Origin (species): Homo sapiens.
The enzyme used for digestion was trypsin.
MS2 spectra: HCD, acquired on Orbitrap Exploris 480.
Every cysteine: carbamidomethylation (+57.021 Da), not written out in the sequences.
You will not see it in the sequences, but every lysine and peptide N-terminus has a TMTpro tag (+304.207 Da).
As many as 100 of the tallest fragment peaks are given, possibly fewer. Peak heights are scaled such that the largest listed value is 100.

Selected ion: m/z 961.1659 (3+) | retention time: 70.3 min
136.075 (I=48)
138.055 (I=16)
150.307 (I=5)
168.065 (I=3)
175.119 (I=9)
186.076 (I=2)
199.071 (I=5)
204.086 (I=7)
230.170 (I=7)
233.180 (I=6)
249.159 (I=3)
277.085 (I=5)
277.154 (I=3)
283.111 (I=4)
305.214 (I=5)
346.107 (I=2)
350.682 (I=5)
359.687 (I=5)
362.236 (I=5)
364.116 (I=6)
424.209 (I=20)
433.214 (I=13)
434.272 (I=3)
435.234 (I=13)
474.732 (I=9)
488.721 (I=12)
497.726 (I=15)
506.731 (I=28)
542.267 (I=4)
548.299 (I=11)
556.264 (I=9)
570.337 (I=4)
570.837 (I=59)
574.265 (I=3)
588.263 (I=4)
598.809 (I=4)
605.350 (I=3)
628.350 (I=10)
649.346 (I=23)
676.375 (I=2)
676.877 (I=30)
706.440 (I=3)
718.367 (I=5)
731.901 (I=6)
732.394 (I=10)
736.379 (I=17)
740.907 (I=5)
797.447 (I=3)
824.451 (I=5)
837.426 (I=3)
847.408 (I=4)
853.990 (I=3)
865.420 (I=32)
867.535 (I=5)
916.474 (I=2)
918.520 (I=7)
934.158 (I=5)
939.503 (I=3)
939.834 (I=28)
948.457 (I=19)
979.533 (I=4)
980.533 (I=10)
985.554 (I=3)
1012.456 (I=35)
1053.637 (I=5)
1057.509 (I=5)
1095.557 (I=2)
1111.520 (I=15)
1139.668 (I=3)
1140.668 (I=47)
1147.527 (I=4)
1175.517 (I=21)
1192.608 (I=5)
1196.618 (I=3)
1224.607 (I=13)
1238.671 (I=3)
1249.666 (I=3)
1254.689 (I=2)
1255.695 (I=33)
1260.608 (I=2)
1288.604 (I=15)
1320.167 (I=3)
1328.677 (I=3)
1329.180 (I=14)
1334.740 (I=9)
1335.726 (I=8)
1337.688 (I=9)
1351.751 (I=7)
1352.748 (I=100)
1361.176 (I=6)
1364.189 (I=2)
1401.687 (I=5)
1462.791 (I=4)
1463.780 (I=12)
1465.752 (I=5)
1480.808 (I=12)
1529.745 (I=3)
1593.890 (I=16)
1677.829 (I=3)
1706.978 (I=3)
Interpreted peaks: 136.075 is Y immonium, 175.119 is y1+, 249.159 is internal YL-CO, 277.085 is internal EM(+15.99), 277.154 is internal YL, 305.214 is intact tag, 346.107 is internal SEM(+15.99)-H2O, 362.236 is b1+, 364.116 is internal SEM(+15.99), 434.272 is y4++, 435.234 is y3+, 548.299 is b3+, 570.837 is y7++, 628.350 is y8++, 649.346 is b4+, 676.877 is y9++, 706.440 is internal SSVK, 718.367 is b5-H2O+, 731.901 is y10-H2O++, 732.394 is y10-NH3++, 736.379 is b5+, 740.907 is y10++, 797.447 is y11++, 837.426 is a6+, 847.408 is b6-H2O+, 853.990 is y12++, 865.420 is b6+, 867.535 is y4+, 918.520 is internal PDSSVK, 939.834 is parent-CH4SO+++, 948.457 is b7-CH4SO+, 1012.456 is b7+, 1053.637 is y6+, 1111.520 is b8-CH4SO+, 1140.668 is y7+, 1147.527 is a8+, 1175.517 is b8+, 1224.607 is b9-CH4SO+, 1238.671 is y8-NH3+, 1255.695 is y8+, 1260.608 is a9+, 1288.604 is b9+, 1334.740 is y9-H2O+, 1335.726 is y9-NH3+, 1337.688 is b10-CH4SO+, 1352.748 is y9+, 1401.687 is b10+, 1462.791 is y10-H2O+, 1463.780 is y10-NH3+, 1465.752 is b11-CH4SO+, 1480.808 is y10+, 1529.745 is b11+, 1593.890 is y11+, 1677.829 is b13-CH4SO+, 1706.978 is y12+
Best candidate: GGETSEM(+15.99)YLIQPDSSVKPYR
P(correct): 99%
PTMs: oxidation on M7; Elemental formula: C114[13C]14H203N27[15N]4O41S; Calculated mass: 2880.4825 Da; Share of listed intensity explained: 73%; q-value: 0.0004; Protein match: Fibrinogen beta chain (FGB, P02675); Species: Homo sapiens; Observed mass: 2880.476 Da; Stretches of unproven order: G2-E3, S15-V16, P18-Y19